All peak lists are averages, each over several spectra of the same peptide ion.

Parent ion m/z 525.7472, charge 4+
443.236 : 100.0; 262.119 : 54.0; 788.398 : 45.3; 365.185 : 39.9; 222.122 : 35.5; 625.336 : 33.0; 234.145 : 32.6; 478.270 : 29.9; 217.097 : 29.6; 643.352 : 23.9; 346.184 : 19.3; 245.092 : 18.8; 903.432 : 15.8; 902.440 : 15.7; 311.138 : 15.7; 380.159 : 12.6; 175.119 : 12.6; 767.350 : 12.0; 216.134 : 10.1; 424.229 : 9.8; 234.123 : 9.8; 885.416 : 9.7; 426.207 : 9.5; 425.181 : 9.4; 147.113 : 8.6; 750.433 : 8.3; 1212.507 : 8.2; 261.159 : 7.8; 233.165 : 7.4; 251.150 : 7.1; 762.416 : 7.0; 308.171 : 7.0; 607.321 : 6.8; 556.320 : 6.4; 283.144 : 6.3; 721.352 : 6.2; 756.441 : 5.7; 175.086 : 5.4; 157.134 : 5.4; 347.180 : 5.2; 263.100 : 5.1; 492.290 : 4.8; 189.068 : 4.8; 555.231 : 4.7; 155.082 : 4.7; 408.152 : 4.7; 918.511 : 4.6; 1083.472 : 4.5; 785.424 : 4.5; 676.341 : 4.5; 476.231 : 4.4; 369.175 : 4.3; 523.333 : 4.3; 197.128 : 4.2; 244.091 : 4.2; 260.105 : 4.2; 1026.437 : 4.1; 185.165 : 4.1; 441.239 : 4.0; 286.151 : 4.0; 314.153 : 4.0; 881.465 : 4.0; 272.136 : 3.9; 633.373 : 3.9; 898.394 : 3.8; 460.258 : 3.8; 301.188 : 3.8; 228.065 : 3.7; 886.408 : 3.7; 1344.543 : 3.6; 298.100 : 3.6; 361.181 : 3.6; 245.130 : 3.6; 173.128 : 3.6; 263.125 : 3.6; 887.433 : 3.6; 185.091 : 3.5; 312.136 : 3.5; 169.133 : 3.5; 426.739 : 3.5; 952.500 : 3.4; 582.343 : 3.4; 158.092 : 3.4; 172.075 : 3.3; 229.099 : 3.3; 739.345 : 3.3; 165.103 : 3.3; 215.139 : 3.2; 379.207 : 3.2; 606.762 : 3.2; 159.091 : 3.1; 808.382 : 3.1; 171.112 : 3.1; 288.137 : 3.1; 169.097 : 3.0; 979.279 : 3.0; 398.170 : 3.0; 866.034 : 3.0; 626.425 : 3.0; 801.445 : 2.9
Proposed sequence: IHGLADC[Carbamidomethyl]MQ[Deamidated]GEMISLPGNR (confidence 99%)
PTMs: carbamidomethylation on C7 and deamidation on Q9 | Molecular formula: C86H142N26O29S3 | Bond coverage: 12 of 18 | Species: Escherichia coli | Residues whose order the peaks leave open: I1-H2, L4-A5, Q9-M12, G17-N18
Annotation: 158.09 is y1-NH3; 175.12 is y1; 222.12 is y4^2+; 251.15 is b2; 272.14 is y2-NH3; 308.17 is b3; 346.18 is y3; 379.21 is int(HGLA); 426.21 is y4-NH3; 443.24 is y4; 492.29 is b5; 556.32 is y5; 607.32 is b6; 625.34 is y6-H2O; 643.35 is y6; 739.35 is a7; 756.44 is y7; 767.35 is b7; 898.39 is b8; 1344.54 is b12

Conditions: Sample: Escherichia coli. Fragmented by HCD.